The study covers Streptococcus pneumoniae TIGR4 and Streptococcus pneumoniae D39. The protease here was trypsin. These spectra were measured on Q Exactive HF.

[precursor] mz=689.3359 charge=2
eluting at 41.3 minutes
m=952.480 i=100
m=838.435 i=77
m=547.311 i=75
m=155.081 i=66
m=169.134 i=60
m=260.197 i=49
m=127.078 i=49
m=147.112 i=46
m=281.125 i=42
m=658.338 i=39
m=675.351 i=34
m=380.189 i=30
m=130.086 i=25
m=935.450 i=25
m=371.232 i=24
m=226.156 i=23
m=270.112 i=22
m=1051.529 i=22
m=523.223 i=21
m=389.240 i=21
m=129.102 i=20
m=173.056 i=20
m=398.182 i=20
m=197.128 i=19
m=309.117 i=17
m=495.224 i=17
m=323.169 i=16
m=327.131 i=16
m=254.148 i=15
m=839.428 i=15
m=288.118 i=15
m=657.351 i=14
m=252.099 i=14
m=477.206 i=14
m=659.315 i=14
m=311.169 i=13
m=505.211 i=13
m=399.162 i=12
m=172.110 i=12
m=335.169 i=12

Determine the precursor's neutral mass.
1376.657 Da, obtained as 2 × (m/z − 1.00728).

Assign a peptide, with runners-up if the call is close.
{"GDGPVNYQGTEIK": "99%"}

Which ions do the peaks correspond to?
129.102 y1-H2O+, 130.086 y1-NH3+, 147.112 y1+, 155.081 GP internal, 169.134 PV-CO internal, 173.056 b2+, 197.128 PV internal, 254.148 GPV internal, 260.197 y2+, 288.118 GTE internal, 309.117 b4-H2O+, 311.169 PVN internal, 327.131 b4+, 371.232 y3-H2O+, 389.240 y3+, 523.223 b6-NH3+, 547.311 y5+, 657.351 y6-H2O+, 658.338 y6-NH3+, 659.315 PVNYQG internal, 838.435 y7+, 935.450 y8-NH3+, 952.480 y8+, 1051.529 y9+